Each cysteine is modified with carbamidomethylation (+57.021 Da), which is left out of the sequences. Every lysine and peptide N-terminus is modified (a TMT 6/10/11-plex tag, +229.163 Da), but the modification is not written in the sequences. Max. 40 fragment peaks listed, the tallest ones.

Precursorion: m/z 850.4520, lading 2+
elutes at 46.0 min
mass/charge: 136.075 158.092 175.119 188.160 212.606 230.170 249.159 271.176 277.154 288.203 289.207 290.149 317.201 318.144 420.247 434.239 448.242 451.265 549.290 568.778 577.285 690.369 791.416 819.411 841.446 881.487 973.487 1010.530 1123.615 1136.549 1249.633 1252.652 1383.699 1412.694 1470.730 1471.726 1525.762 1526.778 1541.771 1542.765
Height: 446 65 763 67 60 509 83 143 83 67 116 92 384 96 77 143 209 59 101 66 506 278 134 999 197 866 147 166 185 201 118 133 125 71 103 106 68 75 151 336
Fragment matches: 175.119 is y1, 288.203 is y2, 451.265 is y3, 881.487 is y7, 1010.530 is y8, 1123.615 is y9, 1252.652 is y10, 1383.699 is y11, 317.201 is b1, 448.242 is b2, 577.285 is b3, 690.369 is b4, 819.411 is b5, 973.487 is b7, 1136.549 is b8, 1249.633 is b9, 1412.694 is b10, 158.092 is y1-NH3, 271.176 is y2-NH3, 434.239 is y3-NH3, 289.207 is a1, 420.247 is a2, 549.290 is a3, 791.416 is a5, 841.446 is precursor-H2O++, 249.159 is int YL-CO, 277.154 is int YL, 318.144 is int PGY, 136.075 is imm. Y, 230.170 is cleaved tag
Candidate sequences:
* SMELEPGYLYLR (secure, 99%)
Mass error: +2.4 ppm
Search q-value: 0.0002
Precursor neutral mass: 1698.889 Da
Stretches of unproven order: P6-G7

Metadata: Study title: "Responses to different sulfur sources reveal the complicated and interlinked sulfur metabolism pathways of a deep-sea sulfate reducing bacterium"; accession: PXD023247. Source species: Oceanidesulfovibrio marinus. Cleavage enzyme: trypsin. Fragmentation: HCD; instrument: Q Exactive Plus.